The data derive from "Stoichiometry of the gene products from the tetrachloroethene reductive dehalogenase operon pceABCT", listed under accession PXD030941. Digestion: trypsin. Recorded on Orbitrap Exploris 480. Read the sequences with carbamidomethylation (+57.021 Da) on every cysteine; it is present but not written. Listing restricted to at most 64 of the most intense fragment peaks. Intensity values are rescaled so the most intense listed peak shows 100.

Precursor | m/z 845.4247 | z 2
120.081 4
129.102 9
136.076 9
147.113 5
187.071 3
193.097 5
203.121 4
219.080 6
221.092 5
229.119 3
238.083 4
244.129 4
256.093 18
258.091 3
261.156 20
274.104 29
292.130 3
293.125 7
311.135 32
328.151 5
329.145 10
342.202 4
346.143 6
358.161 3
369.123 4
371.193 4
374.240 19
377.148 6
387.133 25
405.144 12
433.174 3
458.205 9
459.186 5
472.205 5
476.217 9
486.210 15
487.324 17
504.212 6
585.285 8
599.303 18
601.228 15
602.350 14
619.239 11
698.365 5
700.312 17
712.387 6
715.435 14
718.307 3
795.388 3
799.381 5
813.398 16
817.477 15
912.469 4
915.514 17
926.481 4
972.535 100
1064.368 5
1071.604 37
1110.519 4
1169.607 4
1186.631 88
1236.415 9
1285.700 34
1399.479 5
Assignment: EGSMVDVGAELDIINK
Conf.: 0.99
Other possibilities: -
Calculated monoisotopic mass: 1688.8291 Da | Matched intensity: 68% | Cleavages seen: 13 of 15 | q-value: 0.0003 | Order not fixed by the main ion series: E1-G2, A9-E10
Labelled peaks: y1-H2O at 129.10 | y1 at 147.11 | b2 at 187.07 | internal SM at 219.08 | internal LD at 229.12 | y2-NH3 at 244.13 | b3-H2O at 256.09 | y2 at 261.16 | b3 at 274.10 | internal LDI at 342.20 | internal MVD at 346.14 | internal ELD at 358.16 | internal VDVG at 371.19 | y3 at 374.24 | a4 at 377.15 | b4-H2O at 387.13 | b4 at 405.14 | internal SMVD at 433.17 | a5 at 476.22 | y4 at 487.32 | b5 at 504.21 | b6-H2O at 601.23 | y5 at 602.35 | b6 at 619.24 | y6 at 715.44 | b7 at 718.31 | y8 at 915.51 | y9 at 972.54 | y10 at 1071.60 | y11-NH3 at 1169.61 | y11 at 1186.63 | y12 at 1285.70